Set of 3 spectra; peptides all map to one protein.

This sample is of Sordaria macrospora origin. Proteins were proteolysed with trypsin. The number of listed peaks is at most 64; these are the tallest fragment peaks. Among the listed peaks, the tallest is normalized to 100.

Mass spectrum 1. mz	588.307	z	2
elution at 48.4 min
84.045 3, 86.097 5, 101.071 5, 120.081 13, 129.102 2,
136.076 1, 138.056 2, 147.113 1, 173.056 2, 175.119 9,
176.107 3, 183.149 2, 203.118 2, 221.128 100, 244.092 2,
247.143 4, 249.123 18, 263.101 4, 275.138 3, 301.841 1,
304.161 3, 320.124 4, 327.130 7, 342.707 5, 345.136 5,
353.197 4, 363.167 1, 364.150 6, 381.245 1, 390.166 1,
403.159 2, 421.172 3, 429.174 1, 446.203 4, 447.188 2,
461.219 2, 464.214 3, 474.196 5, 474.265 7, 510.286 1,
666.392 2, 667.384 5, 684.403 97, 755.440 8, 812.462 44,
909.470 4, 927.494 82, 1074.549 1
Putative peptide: TFDGAPLGLER
Reliability: very strong
Other possibilities: n/a
Ions assigned:
84.045 immonium E-18
86.097 immonium L/I
120.081 immonium F
173.056 int. DG
175.119 y_1
221.128 a_2
244.092 int. DGA
249.123 b_2
263.101 int. FD
304.161 y_2
320.124 int. FDG
342.707 y_6^2
364.150 b_3
403.159 b_4-18
421.172 b_4
474.196 b_5-18
474.265 y_4
666.392 y_6-18
667.384 y_6-17
684.403 y_6
755.440 y_7
812.462 y_8
909.470 y_9-18
927.494 y_9
1074.549 y_10

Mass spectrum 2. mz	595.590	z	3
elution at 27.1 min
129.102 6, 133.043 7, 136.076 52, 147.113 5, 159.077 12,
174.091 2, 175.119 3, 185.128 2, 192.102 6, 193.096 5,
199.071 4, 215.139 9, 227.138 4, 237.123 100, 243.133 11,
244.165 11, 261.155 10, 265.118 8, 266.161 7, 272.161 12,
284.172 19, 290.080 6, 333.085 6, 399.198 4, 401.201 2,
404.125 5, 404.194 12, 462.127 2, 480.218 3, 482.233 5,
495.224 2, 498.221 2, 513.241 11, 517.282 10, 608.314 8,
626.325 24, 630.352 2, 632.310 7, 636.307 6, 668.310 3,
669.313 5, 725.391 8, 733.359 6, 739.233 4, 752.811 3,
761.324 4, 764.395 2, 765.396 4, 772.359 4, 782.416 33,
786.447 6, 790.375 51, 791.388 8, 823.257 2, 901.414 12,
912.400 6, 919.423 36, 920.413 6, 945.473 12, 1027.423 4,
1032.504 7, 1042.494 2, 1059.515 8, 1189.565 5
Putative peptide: TYGDC(cam)ENYGVLNDHK
Reliability: very strong
Other possibilities: n/a
Ions assigned:
129.102 y_1-18
133.043 immonium C(cam)
136.076 immonium Y
147.113 y_1
237.123 a_2
265.118 b_2
266.161 y_2-18
284.172 y_2
290.080 int. C(cam)E
333.085 int. GDC(cam)
399.198 y_3
404.125 int. C(cam)EN
462.127 int. GDC(cam)E
480.218 int. LNDH
513.241 y_4
608.314 y_5-18
626.325 y_5
725.391 y_6
782.416 y_7
823.257 b_7-17
945.473 y_8
1042.494 y_9-17
1059.515 y_9
Probably co-isolated: SALEGTDIC(cam)PK [z=2] - b_2 159.077, y_2 244.165, b_3 272.161, b_4 401.201, y_3 404.194, y_4 517.282, y_5 632.310, y_6 733.359, y_7 790.375, y_8 919.423, y_9 1032.504

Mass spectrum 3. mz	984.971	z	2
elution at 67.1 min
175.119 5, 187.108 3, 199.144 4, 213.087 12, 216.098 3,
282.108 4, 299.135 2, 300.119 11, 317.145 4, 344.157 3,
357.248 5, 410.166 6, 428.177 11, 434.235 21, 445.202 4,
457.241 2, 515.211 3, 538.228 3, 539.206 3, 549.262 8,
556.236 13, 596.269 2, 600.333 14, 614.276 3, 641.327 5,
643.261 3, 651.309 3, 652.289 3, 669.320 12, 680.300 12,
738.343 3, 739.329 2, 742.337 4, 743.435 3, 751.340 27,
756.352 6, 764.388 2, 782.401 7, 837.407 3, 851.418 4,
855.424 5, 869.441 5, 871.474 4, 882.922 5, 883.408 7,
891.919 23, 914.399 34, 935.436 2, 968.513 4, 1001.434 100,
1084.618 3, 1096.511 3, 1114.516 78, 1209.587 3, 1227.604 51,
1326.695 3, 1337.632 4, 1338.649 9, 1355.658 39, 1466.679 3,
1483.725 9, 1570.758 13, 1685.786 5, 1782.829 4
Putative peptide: VSPDSQQLLSYAMDSTAR
Reliability: very strong
Other possibilities: n/a
Ions assigned:
175.119 y_1
187.108 b_2
213.087 int. PD
216.098 int. SQ
282.108 int. SPD-18
300.119 int. SPD
344.157 int. SQQ
428.177 int. PDSQ
434.235 y_4
457.241 int. SQQL
549.262 y_5
556.236 int. PDSQQ
596.269 b_6-18
614.276 b_6
669.320 int. PDSQQL
680.300 y_6
742.337 b_7
751.340 y_7
837.407 b_8-18
855.424 b_8
882.922 y_16-18^2
883.408 y_16-17^2
891.919 y_16^2
914.399 y_8
935.436 y_17^2
968.513 b_9
1001.434 y_9
1096.511 y_10-18
1114.516 y_10
1209.587 y_11-18
1227.604 y_11
1338.649 y_12-17
1355.658 y_12
1466.679 y_13-17
1483.725 y_13
1570.758 y_14
1685.786 y_15
1782.829 y_16

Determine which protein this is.
Uncharacterized protein (SMACR_07649, A0A8S8ZT73).

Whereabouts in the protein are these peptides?
TYGDCENYGVLNDHK (92-106), VSPDSQQLLSYAMDSTAR (240-257), TFDGAPLGLER (273-283).

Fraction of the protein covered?
44 of 355 residues (12%).